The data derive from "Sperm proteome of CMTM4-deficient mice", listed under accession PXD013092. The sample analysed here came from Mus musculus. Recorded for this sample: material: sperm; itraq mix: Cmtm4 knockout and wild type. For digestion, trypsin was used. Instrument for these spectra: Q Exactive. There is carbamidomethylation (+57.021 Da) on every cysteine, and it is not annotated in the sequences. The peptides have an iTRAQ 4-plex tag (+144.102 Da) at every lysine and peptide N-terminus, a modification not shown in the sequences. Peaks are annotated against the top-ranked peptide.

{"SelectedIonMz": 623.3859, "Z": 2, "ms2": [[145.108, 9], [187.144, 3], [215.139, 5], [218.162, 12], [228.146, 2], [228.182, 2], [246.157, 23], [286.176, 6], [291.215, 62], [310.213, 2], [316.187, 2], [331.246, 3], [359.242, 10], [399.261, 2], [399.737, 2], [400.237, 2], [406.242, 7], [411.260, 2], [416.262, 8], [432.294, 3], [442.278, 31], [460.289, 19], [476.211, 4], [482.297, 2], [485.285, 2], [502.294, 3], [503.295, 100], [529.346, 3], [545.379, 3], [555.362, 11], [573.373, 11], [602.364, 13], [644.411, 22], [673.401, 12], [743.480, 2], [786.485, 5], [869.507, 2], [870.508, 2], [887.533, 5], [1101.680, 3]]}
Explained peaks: y1 +K at 291.215; y2 +D at 406.242; y3 +P at 503.295; y4 +V at 602.364; y5 +A at 673.401; y6 +I at 786.485; y7 +T at 887.533; b1 +T at 246.157; b2 +I at 359.242; b3 +T at 460.289; b4 +I at 573.373; b5 +A at 644.411; b6 +V at 743.480; y3-H2O at 485.285; y7-NH3 at 870.508; b3-H2O at 442.278; b4-H2O at 555.362; a1 at 218.162; a2 at 331.246; a3 at 432.294; a4 at 545.379; internal-IT-CO at 187.144; internal-IT at 215.139; internal-TIA at 286.176; internal-ITIA at 399.261; whole tag at 145.108
Likeliest peptide: TITIAVPDK (99%)
Modifications: only the fixed ones; Elemental formula: C51[13C]6H100N12[15N]2O16; Precursor error: -0.9 ppm; Bonds covered: 8 of 8; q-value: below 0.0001; From protein: Lysosome-associated membrane glycoprotein 2 (Lamp2, P17047); Location: 59-67; Order not fixed by the main ion series: none